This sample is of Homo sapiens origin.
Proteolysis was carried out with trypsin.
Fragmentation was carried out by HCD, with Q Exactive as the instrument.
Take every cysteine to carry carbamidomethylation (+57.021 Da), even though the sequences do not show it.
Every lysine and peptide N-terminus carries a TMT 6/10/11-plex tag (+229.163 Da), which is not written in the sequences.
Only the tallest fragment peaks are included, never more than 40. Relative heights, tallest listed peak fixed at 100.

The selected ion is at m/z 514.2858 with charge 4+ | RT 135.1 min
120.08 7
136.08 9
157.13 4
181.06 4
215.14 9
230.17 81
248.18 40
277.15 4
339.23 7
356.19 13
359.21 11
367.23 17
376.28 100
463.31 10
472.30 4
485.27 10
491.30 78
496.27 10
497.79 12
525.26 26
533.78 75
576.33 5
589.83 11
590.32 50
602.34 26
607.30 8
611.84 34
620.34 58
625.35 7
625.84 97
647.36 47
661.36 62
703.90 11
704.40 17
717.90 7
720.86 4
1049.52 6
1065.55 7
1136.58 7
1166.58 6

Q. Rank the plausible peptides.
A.
1. HEGLERDLAALEDK 99%

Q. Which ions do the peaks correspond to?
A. 230.17 -> intact tag, 277.15 -> b3++, 339.23 -> a1+, 356.19 -> b7+++, 367.23 -> b1+, 376.28 -> y1+, 491.30 -> y2+, 496.27 -> b2+, 525.26 -> b7-NH3++, 533.78 -> b7++, 590.32 -> b8++, 602.34 -> y3-H2O+, 620.34 -> y3+, 625.84 -> b9++, 661.36 -> b10++, 717.90 -> b11++, 1049.52 -> b7-NH3+

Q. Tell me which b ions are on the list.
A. b1, b2, b3, b7, b8, b9, b10 and b11.

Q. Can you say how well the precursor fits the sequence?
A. Error in ppm: -3.3 (calculated m/z 514.2875).

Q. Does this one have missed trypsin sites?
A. missed=1; after R6.

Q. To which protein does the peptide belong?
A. Spectrin alpha chain, non-erythrocytic 1 (SPTAN1, Q13813), residues 297 to 310.